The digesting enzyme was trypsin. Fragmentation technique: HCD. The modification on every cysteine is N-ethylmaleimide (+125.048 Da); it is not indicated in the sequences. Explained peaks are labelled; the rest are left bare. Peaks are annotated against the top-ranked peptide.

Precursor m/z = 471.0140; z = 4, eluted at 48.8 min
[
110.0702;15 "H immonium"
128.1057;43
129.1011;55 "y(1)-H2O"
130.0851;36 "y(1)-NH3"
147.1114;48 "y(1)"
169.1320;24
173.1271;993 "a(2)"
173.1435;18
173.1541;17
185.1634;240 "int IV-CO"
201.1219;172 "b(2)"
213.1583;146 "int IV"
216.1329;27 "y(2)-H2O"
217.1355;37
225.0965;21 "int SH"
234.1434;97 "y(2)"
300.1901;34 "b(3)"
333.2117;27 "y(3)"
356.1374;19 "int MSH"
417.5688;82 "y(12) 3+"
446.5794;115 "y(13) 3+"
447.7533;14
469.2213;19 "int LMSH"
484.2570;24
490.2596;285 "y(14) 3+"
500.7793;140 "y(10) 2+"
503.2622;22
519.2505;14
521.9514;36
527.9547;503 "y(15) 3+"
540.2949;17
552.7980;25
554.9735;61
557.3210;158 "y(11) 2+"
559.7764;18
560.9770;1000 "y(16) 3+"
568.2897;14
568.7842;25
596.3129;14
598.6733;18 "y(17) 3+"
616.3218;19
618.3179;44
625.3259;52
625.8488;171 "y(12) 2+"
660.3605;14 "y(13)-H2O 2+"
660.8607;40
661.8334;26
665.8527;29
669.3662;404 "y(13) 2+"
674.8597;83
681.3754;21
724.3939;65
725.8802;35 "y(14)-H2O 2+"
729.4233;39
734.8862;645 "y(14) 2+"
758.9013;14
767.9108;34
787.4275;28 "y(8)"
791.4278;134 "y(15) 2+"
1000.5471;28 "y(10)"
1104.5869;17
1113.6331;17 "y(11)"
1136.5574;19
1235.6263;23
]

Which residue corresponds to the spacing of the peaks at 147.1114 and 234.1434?
That is a gap of 87.0320, so it matches serine (S) (residue mass 87.0320).

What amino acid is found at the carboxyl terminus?
That is lysine (K).

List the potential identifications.
* SIVLMSHLGRPNGSVVSK, secure, 99%

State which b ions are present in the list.
b2 and b3.